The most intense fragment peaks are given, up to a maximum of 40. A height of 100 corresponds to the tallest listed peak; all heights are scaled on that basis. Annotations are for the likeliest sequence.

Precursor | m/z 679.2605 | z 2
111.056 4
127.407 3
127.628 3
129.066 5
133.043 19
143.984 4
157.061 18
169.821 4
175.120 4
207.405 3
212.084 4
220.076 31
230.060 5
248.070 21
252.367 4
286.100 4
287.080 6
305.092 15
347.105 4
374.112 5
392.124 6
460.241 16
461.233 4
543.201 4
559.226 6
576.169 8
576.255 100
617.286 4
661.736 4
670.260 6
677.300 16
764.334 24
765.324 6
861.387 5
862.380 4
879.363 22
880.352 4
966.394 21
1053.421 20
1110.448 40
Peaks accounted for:
m/z 175.120: y1
m/z 576.255: y5
m/z 677.300: y6
m/z 764.334: y7
m/z 879.363: y8
m/z 966.394: y9
m/z 1053.421: y10
m/z 1110.448: y11
m/z 248.070: b2
m/z 305.092: b3
m/z 392.124: b4
m/z 559.226: y5-NH3
m/z 230.060: b2-H2O
m/z 287.080: b3-H2O
m/z 374.112: b4-H2O
m/z 576.169: b6-H2O
m/z 133.043: a1
m/z 220.076: a2
m/z 670.260: precursor-H2O++
Suggested sequence: C(cam)SGSSDSTPGC(cam)SR
Match confidence: 0.99
Theoretical neutral mass: 1356.5034 Da
Intensity explained: 77%
Cleavage: one end was not made by the enzyme

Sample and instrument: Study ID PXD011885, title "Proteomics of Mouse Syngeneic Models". The analysed material came from Mus musculus. Ten commonly used mouse syngeneic tumor models were characterised by proteomics, alongside genomics and transcriptomics, to compare them with human tumors for immuno-oncology model selection. Cells grown in vitro and tumors grown in immunocompetent strain-matched mice were split into membrane-enriched and soluble fractions. These runs are membrane fractions, one per model. The sample: strain: MC38; tumor type: colorectal cancer; extract: membrane-enriched fraction. Digestion was done with trypsin. Fragment spectra were generated by HCD and measured on Q Exactive.